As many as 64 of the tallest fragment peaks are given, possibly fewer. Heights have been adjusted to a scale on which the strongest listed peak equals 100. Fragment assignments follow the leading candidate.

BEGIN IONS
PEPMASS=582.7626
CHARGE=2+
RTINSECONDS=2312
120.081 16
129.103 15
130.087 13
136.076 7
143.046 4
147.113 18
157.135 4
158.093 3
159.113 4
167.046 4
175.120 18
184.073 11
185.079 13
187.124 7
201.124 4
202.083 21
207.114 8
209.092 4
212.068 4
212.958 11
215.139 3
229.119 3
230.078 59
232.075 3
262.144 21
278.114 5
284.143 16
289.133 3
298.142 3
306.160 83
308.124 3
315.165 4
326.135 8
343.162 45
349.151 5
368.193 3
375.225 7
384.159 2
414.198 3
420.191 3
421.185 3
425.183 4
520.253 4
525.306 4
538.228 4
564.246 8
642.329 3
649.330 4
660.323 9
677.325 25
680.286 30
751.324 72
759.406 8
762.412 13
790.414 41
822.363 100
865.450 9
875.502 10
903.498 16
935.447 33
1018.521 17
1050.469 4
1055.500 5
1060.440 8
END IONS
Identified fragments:
| m/z | ion |
|---|---|
| 175.120 | y1 +R |
| 306.160 | y2 +M |
| 421.185 | y3 +D |
| 520.253 | y4 +V |
| 680.286 | y5 +C(cam) |
| 751.324 | y6 +A |
| 822.363 | y7 +A |
| 935.447 | y8 +L |
| 1050.469 | y9 +D |
| 230.078 | b2 +ND |
| 343.162 | b3 +L |
| 414.198 | b4 +A |
| 158.093 | y1-NH3 |
| 289.133 | y2-NH3 |
| 212.068 | b2-H2O |
| 326.135 | b3-NH3 |
| 202.083 | a2 |
| 315.165 | a3 |
| 201.124 | int. DL-CO |
| 229.119 | int. DL |
| 232.075 | int. AC(cam) |
Matches:
1. NDLAAC(cam)VDMR, probability 99%
Modified residues: carbamidomethylation on C6
Bonds covered: 9 of 9
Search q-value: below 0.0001
From protein: DUF2195 domain-containing protein (BruAb2_0158, Q579T2)
Location: 38-47
Order not fixed by the main ion series: none
Apparently also in the isolation window: DREYIIIDK (2+, m/z 582.82): y1 147.113, y3 375.225, b4 564.246, b5 677.325, b6 790.414, b7 903.498, b8 1018.521

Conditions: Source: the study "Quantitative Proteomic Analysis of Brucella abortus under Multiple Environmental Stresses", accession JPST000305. Material from Brucella abortus was analysed. Sample details: strain: 104-M; material: cells. Proteins were cut into peptides with trypsin. Run on Q Exactive.